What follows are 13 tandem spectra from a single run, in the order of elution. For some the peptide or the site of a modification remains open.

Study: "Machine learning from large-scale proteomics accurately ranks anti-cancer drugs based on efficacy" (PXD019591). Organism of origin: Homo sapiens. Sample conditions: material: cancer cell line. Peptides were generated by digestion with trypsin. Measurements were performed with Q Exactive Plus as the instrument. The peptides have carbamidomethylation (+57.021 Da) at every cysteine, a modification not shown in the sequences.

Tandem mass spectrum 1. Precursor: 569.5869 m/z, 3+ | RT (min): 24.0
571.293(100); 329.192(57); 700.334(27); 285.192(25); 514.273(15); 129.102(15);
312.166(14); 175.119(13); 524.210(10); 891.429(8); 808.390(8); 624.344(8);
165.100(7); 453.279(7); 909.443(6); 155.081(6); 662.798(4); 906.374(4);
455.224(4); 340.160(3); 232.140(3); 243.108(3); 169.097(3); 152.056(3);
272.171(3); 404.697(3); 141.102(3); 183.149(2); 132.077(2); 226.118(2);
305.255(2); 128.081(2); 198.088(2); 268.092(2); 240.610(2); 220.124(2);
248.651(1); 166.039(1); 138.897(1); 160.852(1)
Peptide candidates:
1. KGVPAGNS[+79.9663]DTEGGQPGR, probability 0.99
Monoisotopic mass: 1705.7421 Da
Taxon: Homo sapiens
Precursor neutral mass: 1705.739 Da
Peaks accounted for:
m/z 155.081: internal PG
m/z 165.100: y3 2+
m/z 169.097: b2-NH3
m/z 175.119: y1
m/z 226.118: internal QP
m/z 232.140: y2
m/z 243.108: internal AGN
m/z 285.192: b3
m/z 312.166: y3-NH3
m/z 329.192: y3
m/z 340.160: internal PAGN
m/z 404.697: b9-H3PO4 2+
m/z 453.279: b5
m/z 455.224: b10-H3PO4 2+
m/z 514.273: y5
m/z 571.293: y6
m/z 624.344: b7
m/z 662.798: y14-H3PO4 2+
m/z 700.334: y7
m/z 808.390: b9-H3PO4
m/z 906.374: b9
m/z 909.443: b10-H3PO4

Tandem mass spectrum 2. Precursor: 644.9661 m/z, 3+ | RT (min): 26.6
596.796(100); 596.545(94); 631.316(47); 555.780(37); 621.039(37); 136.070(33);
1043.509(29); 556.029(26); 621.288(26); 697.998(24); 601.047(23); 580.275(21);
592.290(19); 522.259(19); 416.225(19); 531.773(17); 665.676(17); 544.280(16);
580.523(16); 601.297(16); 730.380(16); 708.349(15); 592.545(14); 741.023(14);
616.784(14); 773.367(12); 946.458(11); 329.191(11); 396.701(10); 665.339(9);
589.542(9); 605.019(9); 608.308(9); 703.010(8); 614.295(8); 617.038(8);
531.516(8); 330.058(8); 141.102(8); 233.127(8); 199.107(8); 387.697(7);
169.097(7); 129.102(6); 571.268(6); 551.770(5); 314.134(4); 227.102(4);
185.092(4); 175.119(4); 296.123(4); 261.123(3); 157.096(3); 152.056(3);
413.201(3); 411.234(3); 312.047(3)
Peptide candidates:
1. PANKQS[+79.9663]PSPSEVSQSPGR, probability 0.90
2. PANKQSPS[+79.9663]PSEVSQSPGR, probability 0.10
Monoisotopic mass: 1931.8738 Da
Taxon: Homo sapiens
Precursor neutral mass: 1931.876 Da
Peaks accounted for (best match):
m/z 141.102: a2
m/z 169.097: b2
m/z 175.119: y1
m/z 296.123: internal PSE-H2O
m/z 314.134: internal PSE
m/z 329.191: y3
m/z 396.701: b8-H3PO4 2+
m/z 411.234: b4
m/z 413.201: internal PSEV
m/z 416.225: y4
m/z 522.259: y10 2+
m/z 544.280: y5
m/z 608.308: b6-H3PO4
m/z 614.295: y12 2+
m/z 631.316: y6
m/z 730.380: y7
m/z 946.458: y9
m/z 1043.509: y10

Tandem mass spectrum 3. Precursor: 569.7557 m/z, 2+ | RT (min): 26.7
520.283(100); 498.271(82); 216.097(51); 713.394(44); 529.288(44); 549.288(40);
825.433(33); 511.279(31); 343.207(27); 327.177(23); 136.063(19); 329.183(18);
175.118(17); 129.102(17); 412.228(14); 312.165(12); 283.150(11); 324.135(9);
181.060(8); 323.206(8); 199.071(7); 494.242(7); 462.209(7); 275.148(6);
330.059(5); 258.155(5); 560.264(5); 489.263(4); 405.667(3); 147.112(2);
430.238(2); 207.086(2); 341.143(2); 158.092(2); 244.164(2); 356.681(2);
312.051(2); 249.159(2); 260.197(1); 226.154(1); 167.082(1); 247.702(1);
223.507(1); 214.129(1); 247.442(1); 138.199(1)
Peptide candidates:
1. SQLYHS[+79.9663]PAR, probability 0.99
Monoisotopic mass: 1137.4968 Da
Taxon: Homo sapiens
Precursor neutral mass: 1137.497 Da
Peaks accounted for:
m/z 158.092: y1-NH3
m/z 175.118: y1
m/z 199.071: b2-NH3
m/z 216.097: b2
m/z 275.148: y5-H3PO4 2+
m/z 324.135: y5 2+
m/z 329.183: b3
m/z 343.207: y3
m/z 356.681: y6-H3PO4 2+
m/z 405.667: y6 2+
m/z 412.228: y4-H3PO4
m/z 462.209: y7 2+
m/z 549.288: y5-H3PO4
m/z 825.433: y7-H3PO4

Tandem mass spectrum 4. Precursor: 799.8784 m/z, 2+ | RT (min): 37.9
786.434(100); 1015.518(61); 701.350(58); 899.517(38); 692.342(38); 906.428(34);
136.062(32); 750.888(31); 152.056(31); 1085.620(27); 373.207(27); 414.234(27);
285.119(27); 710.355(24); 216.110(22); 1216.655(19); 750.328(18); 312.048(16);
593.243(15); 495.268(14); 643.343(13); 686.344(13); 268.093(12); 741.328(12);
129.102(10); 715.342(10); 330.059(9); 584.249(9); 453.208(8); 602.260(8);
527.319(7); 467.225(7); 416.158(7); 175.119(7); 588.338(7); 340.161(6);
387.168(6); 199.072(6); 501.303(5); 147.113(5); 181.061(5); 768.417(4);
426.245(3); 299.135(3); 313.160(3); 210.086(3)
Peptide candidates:
1. SQS[+79.9663]MSVLPTSKPEK, probability 0.98
Monoisotopic mass: 1597.7423 Da
Taxon: Homo sapiens
Precursor neutral mass: 1597.742 Da
Peaks accounted for:
m/z 129.102: y1-H2O
m/z 147.113: y1
m/z 199.072: b2-NH3
m/z 285.119: b3-H3PO4
m/z 373.207: y3
m/z 414.234: internal PTSK
m/z 416.158: b4-H3PO4
m/z 501.303: y4
m/z 588.338: y5
m/z 602.260: b6-H3PO4
m/z 643.343: y12-H3PO4 2+
m/z 715.342: b7-H3PO4
m/z 750.888: parent-H3PO4 2+
m/z 768.417: y7-H2O
m/z 786.434: y7
m/z 899.517: y8
m/z 1085.620: y10
m/z 1216.655: y11

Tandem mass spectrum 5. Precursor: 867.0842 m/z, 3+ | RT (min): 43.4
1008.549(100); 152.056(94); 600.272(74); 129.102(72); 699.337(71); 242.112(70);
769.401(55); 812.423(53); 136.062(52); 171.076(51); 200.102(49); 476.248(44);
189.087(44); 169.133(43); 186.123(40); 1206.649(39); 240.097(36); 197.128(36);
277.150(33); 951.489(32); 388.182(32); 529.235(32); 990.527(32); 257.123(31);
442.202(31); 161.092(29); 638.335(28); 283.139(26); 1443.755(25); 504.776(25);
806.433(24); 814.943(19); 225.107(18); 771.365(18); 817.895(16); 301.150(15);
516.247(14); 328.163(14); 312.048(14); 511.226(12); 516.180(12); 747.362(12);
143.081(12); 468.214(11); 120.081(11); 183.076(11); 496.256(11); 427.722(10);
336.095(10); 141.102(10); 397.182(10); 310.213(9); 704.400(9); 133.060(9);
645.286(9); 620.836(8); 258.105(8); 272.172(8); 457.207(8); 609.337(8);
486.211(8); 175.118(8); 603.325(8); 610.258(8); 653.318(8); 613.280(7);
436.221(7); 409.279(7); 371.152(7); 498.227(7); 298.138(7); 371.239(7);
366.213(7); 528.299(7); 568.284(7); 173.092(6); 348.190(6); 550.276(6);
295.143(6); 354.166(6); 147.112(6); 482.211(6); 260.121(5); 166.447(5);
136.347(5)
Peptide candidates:
1. STAQQELDGKPAS[+79.9663]PTPVIVASHTAN, probability 0.98
Monoisotopic mass: 2598.2327 Da
Taxon: Homo sapiens
Precursor neutral mass: 2598.231 Da
Peaks accounted for:
m/z 133.060: y1
m/z 161.092: a2
m/z 169.133: internal PV-CO
m/z 171.076: b2-H2O
m/z 173.092: internal TA
m/z 186.123: internal GK
m/z 189.087: b2
m/z 197.128: internal PV
m/z 200.102: internal AQ
m/z 242.112: b3-H2O
m/z 257.123: internal QQ
m/z 260.121: b3
m/z 283.139: internal TAQ-H2O
m/z 301.150: internal TAQ
m/z 310.213: internal PVI
m/z 328.163: internal AQQ
m/z 336.095: internal PAS[+79.9663]
m/z 371.152: b4-NH3
m/z 388.182: b4
m/z 397.182: internal ASHT
m/z 409.279: internal PVIV
m/z 442.202: y4
m/z 496.256: y10-NH3 2+
m/z 498.227: b5-H2O
m/z 504.776: y10 2+
m/z 511.226: y5-H2O
m/z 516.247: b5
m/z 529.235: y5
m/z 600.272: y6
m/z 638.335: y13-H3PO4 2+
m/z 645.286: b6
m/z 699.337: y7
m/z 747.362: b15-H3PO4 2+
m/z 771.365: y15 2+
m/z 812.423: y8
m/z 814.943: y17-H3PO4 2+
m/z 951.489: b19-H3PO4 2+
m/z 990.527: y10-H2O
m/z 1008.549: y10
m/z 1206.649: y12
m/z 1443.755: y15-H3PO4

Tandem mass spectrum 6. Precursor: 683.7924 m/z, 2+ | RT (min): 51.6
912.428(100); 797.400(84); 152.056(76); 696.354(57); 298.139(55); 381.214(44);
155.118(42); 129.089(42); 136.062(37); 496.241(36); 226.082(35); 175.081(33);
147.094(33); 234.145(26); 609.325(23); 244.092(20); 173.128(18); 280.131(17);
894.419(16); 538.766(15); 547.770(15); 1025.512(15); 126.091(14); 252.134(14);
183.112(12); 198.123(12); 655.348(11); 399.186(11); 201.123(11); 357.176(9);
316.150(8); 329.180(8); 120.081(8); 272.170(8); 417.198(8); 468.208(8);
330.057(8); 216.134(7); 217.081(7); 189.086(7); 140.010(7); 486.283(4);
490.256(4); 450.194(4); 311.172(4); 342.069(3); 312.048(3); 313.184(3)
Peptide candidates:
1. SSS[+79.9663]LDTSLDFSK, probability 0.60
2. SS[+79.9663]SLDTSLDFSK, probability 0.20
3. S[+79.9663]SSLDTSLDFSK, probability 0.15
Taxon: Homo sapiens
Precursor neutral mass: 1365.570 Da
Peaks accounted for (best match):
m/z 120.081: imm F
m/z 173.128: internal SL-CO
m/z 183.112: internal SL-H2O
m/z 189.086: internal TS
m/z 201.123: internal SL
m/z 216.134: y2-H2O
m/z 217.081: internal DT
m/z 234.145: y2
m/z 244.092: b3-H3PO4
m/z 298.139: internal SLD-H2O
m/z 316.150: internal SLD
m/z 342.069: b3
m/z 357.176: b4-H3PO4
m/z 381.214: y3
m/z 417.198: internal LDTS
m/z 496.241: y4
m/z 547.770: y10-H3PO4 2+
m/z 609.325: y5
m/z 696.354: y6
m/z 797.400: y7
m/z 894.419: y8-H2O
m/z 912.428: y8
m/z 1025.512: y9

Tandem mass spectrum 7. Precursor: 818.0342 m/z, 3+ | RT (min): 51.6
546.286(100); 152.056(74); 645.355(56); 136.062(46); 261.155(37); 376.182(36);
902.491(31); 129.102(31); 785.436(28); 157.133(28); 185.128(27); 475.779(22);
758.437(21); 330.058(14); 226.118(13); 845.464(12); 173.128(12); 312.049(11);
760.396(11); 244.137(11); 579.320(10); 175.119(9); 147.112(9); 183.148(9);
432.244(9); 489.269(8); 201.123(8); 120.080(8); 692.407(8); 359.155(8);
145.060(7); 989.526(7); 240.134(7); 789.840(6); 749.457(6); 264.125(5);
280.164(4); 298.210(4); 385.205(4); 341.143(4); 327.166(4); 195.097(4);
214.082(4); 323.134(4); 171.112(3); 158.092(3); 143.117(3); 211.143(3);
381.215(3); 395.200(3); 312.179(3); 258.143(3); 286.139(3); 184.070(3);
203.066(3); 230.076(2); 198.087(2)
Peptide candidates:
1. LAISGHLDSDDDS[+79.9663]GSGSLVGIDNK, probability 0.60
2. LAISGHLDS[+79.9663]DDDSGSGSLVGIDNK, probability 0.35
Taxon: Homo sapiens
Precursor neutral mass: 2451.081 Da
Peaks accounted for (best match):
m/z 129.102: y1-H2O
m/z 143.117: internal GI-CO
m/z 145.060: internal SG
m/z 147.112: y1
m/z 157.133: a2
m/z 171.112: internal GI
m/z 173.128: internal IS-CO
m/z 185.128: b2
m/z 201.123: internal IS
m/z 203.066: internal DS
m/z 230.076: internal DN
m/z 240.134: internal ISG-H2O
m/z 258.143: internal ISG
m/z 261.155: y2
m/z 286.139: internal GID
m/z 298.210: b3
m/z 359.155: y3-NH3
m/z 376.182: y3
m/z 385.205: internal VGID
m/z 395.200: internal ISGH
m/z 489.269: y4
m/z 546.286: y5
m/z 579.320: b6
m/z 645.355: y6
m/z 692.407: b7
m/z 758.437: y7
m/z 845.464: y8
m/z 902.491: y9
m/z 989.526: y10

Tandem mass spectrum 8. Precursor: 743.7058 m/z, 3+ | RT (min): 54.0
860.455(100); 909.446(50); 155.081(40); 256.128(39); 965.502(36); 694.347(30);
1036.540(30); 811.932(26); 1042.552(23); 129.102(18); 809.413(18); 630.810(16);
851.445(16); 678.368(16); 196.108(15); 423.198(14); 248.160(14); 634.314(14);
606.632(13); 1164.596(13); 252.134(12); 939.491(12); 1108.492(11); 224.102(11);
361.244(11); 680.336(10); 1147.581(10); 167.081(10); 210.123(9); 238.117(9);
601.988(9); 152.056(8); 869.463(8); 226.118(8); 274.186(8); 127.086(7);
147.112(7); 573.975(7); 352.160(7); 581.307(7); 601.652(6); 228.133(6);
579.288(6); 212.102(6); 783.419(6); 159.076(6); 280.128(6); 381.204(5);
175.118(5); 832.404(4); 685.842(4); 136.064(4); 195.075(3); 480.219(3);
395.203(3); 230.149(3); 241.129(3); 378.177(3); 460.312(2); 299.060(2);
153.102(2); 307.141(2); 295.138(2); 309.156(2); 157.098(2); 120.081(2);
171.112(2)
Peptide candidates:
1. GIGKT[+79.9663]STNSSKN[+0.9840]LSESPVITK, probability 0.35
2. GIGKT[+79.9663]STN[+0.9840]SSKNLSESPVITK, probability 0.20
3. GIGKTSTNSS[+79.9663]KNLSESPVITK isolated at M+1, probability 0.10
4. GIGKTSTNS[+79.9663]SKNLSESPVITK isolated at M+1, probability 0.05
5. other, probability 0.30
Precursor neutral mass: 2228.096 Da
Peaks accounted for (best match):
m/z 129.102: y1-H2O
m/z 147.112: y1
m/z 153.102: b2-H2O
m/z 171.112: b2
m/z 210.123: b3-H2O
m/z 228.133: b3
m/z 230.149: y2-H2O
m/z 248.160: y2
m/z 361.244: y3
m/z 460.312: y4

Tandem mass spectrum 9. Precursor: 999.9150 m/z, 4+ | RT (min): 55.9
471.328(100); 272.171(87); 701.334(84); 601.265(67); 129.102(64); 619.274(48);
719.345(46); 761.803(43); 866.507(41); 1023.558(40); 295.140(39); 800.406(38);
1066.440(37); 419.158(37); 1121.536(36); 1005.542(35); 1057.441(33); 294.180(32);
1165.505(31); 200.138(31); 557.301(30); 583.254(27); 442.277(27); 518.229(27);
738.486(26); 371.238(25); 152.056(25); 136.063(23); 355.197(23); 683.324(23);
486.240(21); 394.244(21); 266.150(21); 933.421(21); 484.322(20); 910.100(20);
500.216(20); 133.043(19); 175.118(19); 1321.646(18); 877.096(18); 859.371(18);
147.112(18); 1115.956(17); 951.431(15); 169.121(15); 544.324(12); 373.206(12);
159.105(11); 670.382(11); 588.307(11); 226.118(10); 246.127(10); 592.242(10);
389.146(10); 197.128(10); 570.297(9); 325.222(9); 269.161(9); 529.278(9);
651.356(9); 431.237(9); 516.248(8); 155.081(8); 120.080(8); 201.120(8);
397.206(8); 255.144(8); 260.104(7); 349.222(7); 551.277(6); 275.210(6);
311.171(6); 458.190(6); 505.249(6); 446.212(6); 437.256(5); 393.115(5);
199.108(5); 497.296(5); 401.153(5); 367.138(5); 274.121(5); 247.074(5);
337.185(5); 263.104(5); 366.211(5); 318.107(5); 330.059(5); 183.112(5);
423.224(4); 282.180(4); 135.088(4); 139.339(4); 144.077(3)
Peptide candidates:
1. AKS[+79.9663]PQPPVEEEDEHFDDTVVCLDTY[+79.9663]NCDLHFK isolated at M+2, probability 0.80
2. AKS[+79.9663]PQPPVEEEDEHFDDTVVCLDT[+79.9663]YNCDLHFK isolated at M+2, probability 0.05
Taxon: Homo sapiens
Precursor neutral mass: 3995.631 Da (M+2 peak)
Peaks accounted for (best match):
m/z 120.080: imm F
m/z 129.102: y1-H2O
m/z 133.043: imm C(cam)
m/z 147.112: y1
m/z 183.112: b2-NH3
m/z 200.138: b2
m/z 269.161: b3-H3PO4
m/z 294.180: y2
m/z 366.211: b4-H3PO4
m/z 367.138: b3
m/z 431.237: y3
m/z 544.324: y4
m/z 592.242: b5
m/z 933.421: y7
m/z 1066.440: b18 2+
m/z 1115.956: b19 2+
m/z 1165.505: b20 2+

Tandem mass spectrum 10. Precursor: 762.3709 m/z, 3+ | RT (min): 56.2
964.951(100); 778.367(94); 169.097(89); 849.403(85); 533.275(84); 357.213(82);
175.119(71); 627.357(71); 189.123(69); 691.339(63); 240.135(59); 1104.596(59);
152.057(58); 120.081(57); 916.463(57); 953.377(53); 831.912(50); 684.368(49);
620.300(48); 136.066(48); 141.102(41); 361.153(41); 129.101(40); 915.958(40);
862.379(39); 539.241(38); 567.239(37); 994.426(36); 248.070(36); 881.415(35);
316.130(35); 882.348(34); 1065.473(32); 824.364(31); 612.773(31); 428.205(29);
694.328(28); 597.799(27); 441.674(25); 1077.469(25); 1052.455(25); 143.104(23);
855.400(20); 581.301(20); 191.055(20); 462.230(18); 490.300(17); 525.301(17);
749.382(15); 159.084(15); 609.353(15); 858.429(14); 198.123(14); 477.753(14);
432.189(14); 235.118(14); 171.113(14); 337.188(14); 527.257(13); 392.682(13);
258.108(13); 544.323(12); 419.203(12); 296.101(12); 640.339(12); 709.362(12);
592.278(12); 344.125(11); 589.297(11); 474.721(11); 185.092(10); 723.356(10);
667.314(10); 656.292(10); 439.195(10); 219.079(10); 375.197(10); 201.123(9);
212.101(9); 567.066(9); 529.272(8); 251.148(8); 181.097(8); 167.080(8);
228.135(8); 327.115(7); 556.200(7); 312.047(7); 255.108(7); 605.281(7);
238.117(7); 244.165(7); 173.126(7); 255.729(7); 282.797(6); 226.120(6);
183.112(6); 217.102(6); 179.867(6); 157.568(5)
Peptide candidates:
1. KS[+79.9663]PTMEQAVQTASAHLPAPAAV, probability 0.90
Monoisotopic mass: 2284.0923 Da
Taxon: Homo sapiens
Precursor neutral mass: 2284.091 Da
Peaks accounted for:
m/z 171.113: y2-H2O
m/z 189.123: y2
m/z 198.123: b2-H3PO4
m/z 240.135: internal APA
m/z 296.101: b2
m/z 337.188: internal PAPA
m/z 357.213: y4
m/z 392.682: b7-H3PO4 2+
m/z 428.205: b8-H3PO4 2+
m/z 441.674: b7 2+
m/z 525.301: y6
m/z 527.257: b5-H3PO4
m/z 824.364: b15 2+
m/z 831.912: b16-H3PO4 2+
m/z 855.400: b8-H3PO4
m/z 882.348: b7
m/z 915.958: b18-H3PO4 2+
m/z 916.463: b18-H3PO4 2+ isotope
m/z 953.377: b8
m/z 964.951: b18 2+
m/z 1052.455: b9

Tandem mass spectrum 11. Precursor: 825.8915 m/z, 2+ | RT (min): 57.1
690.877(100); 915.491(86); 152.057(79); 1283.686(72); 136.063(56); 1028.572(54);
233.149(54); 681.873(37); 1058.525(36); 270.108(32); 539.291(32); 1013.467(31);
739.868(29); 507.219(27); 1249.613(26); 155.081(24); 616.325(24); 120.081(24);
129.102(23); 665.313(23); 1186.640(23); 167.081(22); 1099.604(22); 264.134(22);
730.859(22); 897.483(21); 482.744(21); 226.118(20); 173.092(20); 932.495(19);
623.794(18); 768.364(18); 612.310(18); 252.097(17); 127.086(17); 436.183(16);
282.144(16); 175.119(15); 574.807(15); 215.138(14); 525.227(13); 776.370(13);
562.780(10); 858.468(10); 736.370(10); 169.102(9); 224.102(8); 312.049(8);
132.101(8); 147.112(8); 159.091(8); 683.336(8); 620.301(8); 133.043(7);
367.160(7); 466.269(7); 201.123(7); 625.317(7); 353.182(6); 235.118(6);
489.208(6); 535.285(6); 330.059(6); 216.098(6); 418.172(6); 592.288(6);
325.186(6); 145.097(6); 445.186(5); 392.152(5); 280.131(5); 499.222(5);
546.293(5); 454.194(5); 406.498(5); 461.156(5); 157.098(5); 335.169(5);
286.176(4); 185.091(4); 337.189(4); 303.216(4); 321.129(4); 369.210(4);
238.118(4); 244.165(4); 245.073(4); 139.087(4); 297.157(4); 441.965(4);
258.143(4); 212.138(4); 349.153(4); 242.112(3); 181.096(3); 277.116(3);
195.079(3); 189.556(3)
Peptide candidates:
1. DGPPSALGSRES[+79.9663]LATL, probability 0.85
2. DGPPSALGS[+79.9663]RESLATL, probability 0.10
Monoisotopic mass: 1649.7662 Da
Taxon: Homo sapiens
Precursor neutral mass: 1649.768 Da
Peaks accounted for (best match):
m/z 127.086: internal GP-CO
m/z 132.101: y1
m/z 145.097: internal AT-CO
m/z 155.081: internal GP
m/z 157.098: internal PS-CO
m/z 167.081: internal PS-H2O
m/z 173.092: internal AT
m/z 185.091: internal PS
m/z 215.138: y2-H2O
m/z 233.149: y2
m/z 242.112: a3
m/z 252.097: b3-H2O
m/z 258.143: internal LGS
m/z 264.134: internal PPS-H2O
m/z 270.108: b3
m/z 282.144: internal PPS
m/z 286.176: y3-H2O
m/z 349.153: b4-H2O
m/z 353.182: internal PPSA
m/z 367.160: b4
m/z 369.210: internal PSAL
m/z 436.183: b5-H2O
m/z 454.194: b5
m/z 507.219: b6-H2O
m/z 525.227: b6
m/z 620.301: b7-H2O
m/z 625.317: b13-H3PO4 2+
m/z 690.877: y14-H3PO4 2+
m/z 730.859: y14-H2O 2+
m/z 739.868: y14 2+
m/z 768.364: y15 2+
m/z 858.468: y8-H3PO4
m/z 915.491: y9-H3PO4
m/z 1013.467: y9
m/z 1028.572: y10-H3PO4
m/z 1099.604: y11-H3PO4
m/z 1186.640: y12-H3PO4
m/z 1249.613: b13-H3PO4
m/z 1283.686: y13-H3PO4

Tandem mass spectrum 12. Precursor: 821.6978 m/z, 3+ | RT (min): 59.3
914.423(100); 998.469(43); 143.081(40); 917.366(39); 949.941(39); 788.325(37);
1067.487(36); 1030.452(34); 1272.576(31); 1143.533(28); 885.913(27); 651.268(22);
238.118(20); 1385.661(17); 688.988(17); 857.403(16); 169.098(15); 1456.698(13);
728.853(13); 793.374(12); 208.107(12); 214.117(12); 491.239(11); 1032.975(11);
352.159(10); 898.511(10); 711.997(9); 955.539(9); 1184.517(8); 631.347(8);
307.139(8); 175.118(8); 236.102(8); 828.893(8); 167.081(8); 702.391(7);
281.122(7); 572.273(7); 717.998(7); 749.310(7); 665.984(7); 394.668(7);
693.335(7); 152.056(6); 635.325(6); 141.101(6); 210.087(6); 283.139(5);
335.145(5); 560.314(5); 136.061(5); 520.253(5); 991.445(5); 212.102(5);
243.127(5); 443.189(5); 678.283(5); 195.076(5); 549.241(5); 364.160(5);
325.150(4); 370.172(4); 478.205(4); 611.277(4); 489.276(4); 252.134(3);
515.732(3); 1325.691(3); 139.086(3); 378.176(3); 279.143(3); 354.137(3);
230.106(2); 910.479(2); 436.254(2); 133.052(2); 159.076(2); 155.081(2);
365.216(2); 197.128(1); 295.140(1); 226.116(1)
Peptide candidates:
1. AAASS[+79.9663]PAGGGAEALELLEHCGVCR, probability 0.90
2. AAAS[+79.9663]SPAGGGAEALELLEHCGVCR, probability 0.05
Monoisotopic mass: 2462.0720 Da
Taxon: Homo sapiens
Precursor neutral mass: 2462.072 Da
Peaks accounted for (best match):
m/z 141.101: internal PA-CO
m/z 143.081: b2
m/z 159.076: internal AS
m/z 169.098: internal PA
m/z 175.118: y1
m/z 214.117: b3
m/z 226.116: internal PAG
m/z 283.139: b4-H2O
m/z 335.145: y2
m/z 370.172: b5-H3PO4
m/z 394.668: y6 2+
m/z 491.239: y4
m/z 515.732: y8 2+
m/z 572.273: y9 2+
m/z 651.268: y5
m/z 693.335: y11 2+
m/z 728.853: y12 2+
m/z 788.325: y6
m/z 793.374: y13 2+
m/z 828.893: y14 2+
m/z 857.403: y15 2+
m/z 885.913: y16 2+
m/z 914.423: y17 2+
m/z 917.366: y7
m/z 949.941: y18 2+
m/z 998.469: y19 2+
m/z 1030.452: y8
m/z 1032.975: y20-H3PO4 2+
m/z 1143.533: y9
m/z 1272.576: y10
m/z 1385.661: y11
m/z 1456.698: y12

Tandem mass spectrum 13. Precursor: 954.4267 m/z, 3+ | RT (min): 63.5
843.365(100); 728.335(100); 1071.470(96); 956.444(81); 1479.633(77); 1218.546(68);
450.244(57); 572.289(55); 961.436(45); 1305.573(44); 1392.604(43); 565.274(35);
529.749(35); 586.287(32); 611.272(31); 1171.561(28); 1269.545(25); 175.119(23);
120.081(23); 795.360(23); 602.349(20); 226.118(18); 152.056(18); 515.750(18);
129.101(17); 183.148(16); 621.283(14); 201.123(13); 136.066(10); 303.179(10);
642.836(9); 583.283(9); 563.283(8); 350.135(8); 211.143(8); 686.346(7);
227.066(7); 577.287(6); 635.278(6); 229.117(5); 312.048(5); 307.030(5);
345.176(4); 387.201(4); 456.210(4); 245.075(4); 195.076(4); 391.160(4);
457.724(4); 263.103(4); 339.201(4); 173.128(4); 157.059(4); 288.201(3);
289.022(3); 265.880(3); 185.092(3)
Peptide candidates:
1. GSVTEHPSPS[+79.9663]PLLSSSFDLDYDFQR, probability 0.95
Monoisotopic mass: 2860.2593 Da
Taxon: Homo sapiens
Precursor neutral mass: 2860.258 Da
Peaks accounted for:
m/z 120.081: imm F
m/z 173.128: internal VT-CO
m/z 175.119: y1
m/z 183.148: internal PL-CO
m/z 185.092: internal PS
m/z 201.123: internal VT
m/z 211.143: internal PL
m/z 226.118: b3-H2O
m/z 229.117: internal DL
m/z 263.103: internal FD
m/z 303.179: y2
m/z 345.176: b4
m/z 350.135: internal SFD
m/z 391.160: internal DFQ
m/z 450.244: y3
m/z 456.210: b5-H2O
m/z 529.749: b11-H3PO4 2+
m/z 565.274: y4
m/z 583.283: a6
m/z 586.287: b12-H3PO4 2+
m/z 611.272: b6
m/z 635.278: b12 2+
m/z 642.836: b13-H3PO4 2+
m/z 686.346: b14-H3PO4 2+
m/z 728.335: y5
m/z 795.360: b8
m/z 843.365: y6
m/z 956.444: y7
m/z 961.436: b10-H3PO4
m/z 1071.470: y8
m/z 1218.546: y9
m/z 1269.545: b12
m/z 1305.573: y10
m/z 1392.604: y11
m/z 1479.633: y12